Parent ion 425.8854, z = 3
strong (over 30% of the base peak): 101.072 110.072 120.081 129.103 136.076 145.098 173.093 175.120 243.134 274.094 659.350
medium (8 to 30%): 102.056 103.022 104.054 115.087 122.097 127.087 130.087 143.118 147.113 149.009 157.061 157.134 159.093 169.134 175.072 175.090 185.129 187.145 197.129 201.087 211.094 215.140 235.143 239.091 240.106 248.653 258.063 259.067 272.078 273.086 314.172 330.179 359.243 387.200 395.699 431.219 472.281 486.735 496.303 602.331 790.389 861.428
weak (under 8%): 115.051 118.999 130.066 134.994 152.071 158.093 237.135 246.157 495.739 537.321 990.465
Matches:
1. TALEAMGSKPDR | confident, 99%
PTMs: none | Chemical formula: C52H90N16O19S | Theoretical neutral mass: 1274.6289 Da | Precursor error: +4.3 ppm | Explained intensity: 35% | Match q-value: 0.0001 | Protein: RidA family protein (KsCSTR_11150, Q1PYJ8) | Protein positions: 102-113 | Measured neutral mass: 1274.634 Da | Residues whose order the peaks leave open: T1-A2, S8-K9, P10-D11
Peak assignments:
| m/z | ion |
|---|---|
| 175.120 | y1 |
| 387.200 | y3 |
| 602.331 | y5 |
| 659.350 | y6 |
| 330.179 | y6++ |
| 790.389 | y7 |
| 395.699 | y7++ |
| 861.428 | y8 |
| 431.219 | y8++ |
| 990.465 | y9 |
| 495.739 | y9++ |
| 173.093 | b2 |
| 158.093 | y1-NH3 |
| 486.735 | y9-H2O++ |
| 145.098 | a2 |
| 314.172 | ALE internal |
| 102.056 | immonium E |
| 104.054 | immonium M |

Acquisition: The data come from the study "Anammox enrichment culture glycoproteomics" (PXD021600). Species listed for the study: Candidatus Kuenenia stuttgartensis and Candidatus Brocadia sapporoensis. Recorded for this sample: material: enrichment culture biomass. Protein cleavage by trypsin. Spectra were recorded on Q Exactive using HCD fragmentation.